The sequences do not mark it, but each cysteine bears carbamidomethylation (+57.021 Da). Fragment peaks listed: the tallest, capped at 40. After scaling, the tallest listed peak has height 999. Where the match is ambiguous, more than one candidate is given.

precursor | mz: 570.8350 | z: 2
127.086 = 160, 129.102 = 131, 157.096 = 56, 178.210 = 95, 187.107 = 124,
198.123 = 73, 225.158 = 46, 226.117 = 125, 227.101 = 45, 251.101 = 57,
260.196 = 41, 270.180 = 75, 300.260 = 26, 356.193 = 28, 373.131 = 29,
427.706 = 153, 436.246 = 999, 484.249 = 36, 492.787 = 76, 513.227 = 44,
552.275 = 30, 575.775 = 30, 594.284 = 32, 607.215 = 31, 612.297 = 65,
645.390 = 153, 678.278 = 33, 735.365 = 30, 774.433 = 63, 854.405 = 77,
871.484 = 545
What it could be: {"GVIPESQAVLK": 0.99}
PTMs: none | Chemical formula: C51H89N13O16 | Calculated monoisotopic mass: 1139.6550 Da | Mass error: +0.4 ppm | Explained intensity: 65% | Bond coverage: 5 of 10 | Neutral mass: 1139.655 Da
Marked peaks:
127.086 = 160 (?), 129.102 = 131 (a2), 157.096 = 56 (b2), 178.210 = 95 (?), 187.107 = 124 (?),
198.123 = 73 (?), 225.158 = 46 (?), 226.117 = 125 (?), 227.101 = 45 (internal PE), 251.101 = 57 (?),
260.196 = 41 (y2), 270.180 = 75 (b3), 300.260 = 26 (?), 356.193 = 28 (?), 373.131 = 29 (?),
427.706 = 153 (?), 436.246 = 999 (y8++), 484.249 = 36 (?), 492.787 = 76 (y9++), 513.227 = 44 (internal PESQA),
552.275 = 30 (?), 575.775 = 30 (?), 594.284 = 32 (?), 607.215 = 31 (?), 612.297 = 65 (internal PESQAV),
645.390 = 153 (y6), 678.278 = 33 (?), 735.365 = 30 (?), 774.433 = 63 (y7), 854.405 = 77 (?),
871.484 = 545 (y8)

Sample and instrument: Digestion enzyme: trypsin. Instrument: Orbitrap Fusion Lumos; fragmentation: HCD.